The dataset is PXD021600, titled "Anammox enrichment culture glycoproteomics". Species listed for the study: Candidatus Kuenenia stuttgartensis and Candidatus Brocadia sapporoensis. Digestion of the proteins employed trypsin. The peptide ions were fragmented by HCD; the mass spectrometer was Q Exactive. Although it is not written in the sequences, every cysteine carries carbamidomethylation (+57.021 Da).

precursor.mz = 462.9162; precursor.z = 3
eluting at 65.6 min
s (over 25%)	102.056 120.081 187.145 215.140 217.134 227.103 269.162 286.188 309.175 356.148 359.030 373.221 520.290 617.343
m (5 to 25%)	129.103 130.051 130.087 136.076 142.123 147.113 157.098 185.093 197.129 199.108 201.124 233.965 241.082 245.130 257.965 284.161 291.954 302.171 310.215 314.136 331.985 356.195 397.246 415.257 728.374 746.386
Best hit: ITISPEEPFSPR[+14.0157]
Estimated probability: 0.90
Mods: methylation on R12; Elemental formula: C63H99N15O20; Calculated mass: 1385.7191 Da; Matched intensity: 82%; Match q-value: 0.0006; Protein match: Nitrite oxidoreductase subunit C (nrxC, Q1PZD4); Protein positions: 143-154; Taxon: Kuenenia stuttgartiensis
Labelled peaks: y5 at 617.343; imm. E at 102.056; y4 at 520.290; y3 at 373.221; imm. F at 120.081; internal PE at 227.103; y2-NH3 at 269.162; y5++ at 309.175; a2 at 187.145; internal PEE at 356.148; b2 at 215.140; y2 at 286.188; internal PF-CO at 217.134; internal SPE at 314.136; internal PE-CO at 199.108; internal SP at 185.093; b4 at 415.257; internal IS at 201.124; internal TIS at 302.171; b2-H2O at 197.129; b3-H2O at 310.215; y3-NH3 at 356.195; y6 at 746.386; internal PF at 245.130; b4-H2O at 397.246; internal SP-CO at 157.098; y6-H2O at 728.374; internal TIS-H2O at 284.161